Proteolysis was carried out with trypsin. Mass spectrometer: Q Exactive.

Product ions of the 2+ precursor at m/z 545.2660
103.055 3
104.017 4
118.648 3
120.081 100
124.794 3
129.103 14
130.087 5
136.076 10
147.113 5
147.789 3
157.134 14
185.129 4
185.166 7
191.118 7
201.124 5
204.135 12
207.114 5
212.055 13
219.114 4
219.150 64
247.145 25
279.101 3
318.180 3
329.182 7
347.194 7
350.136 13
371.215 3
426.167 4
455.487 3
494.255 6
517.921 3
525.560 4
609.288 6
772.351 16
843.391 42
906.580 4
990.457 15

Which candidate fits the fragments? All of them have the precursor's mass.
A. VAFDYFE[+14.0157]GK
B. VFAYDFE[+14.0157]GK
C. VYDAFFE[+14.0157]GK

Candidate B. Matched b and y ion counts: 7 for A, 10 for B and 5 for C.

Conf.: good, 90%
Fragment assignments: 147.11 (y1) | 204.14 (y2) | 347.19 (y3) | 494.26 (y4) | 609.29 (y5) | 772.35 (y6) | 843.39 (y7) | 990.46 (y8) | 247.15 (b2) | 318.18 (b3) | 129.10 (y1-H2O) | 130.09 (y1-NH3) | 329.18 (y3-H2O) | 219.15 (a2) | 191.12 (int(FA-CO)) | 219.11 (int(FA)) | 279.10 (int(YD)) | 350.14 (int(AYD)) | 426.17 (int(YDF)) | 120.08 (imm. F) | 136.08 (imm. Y)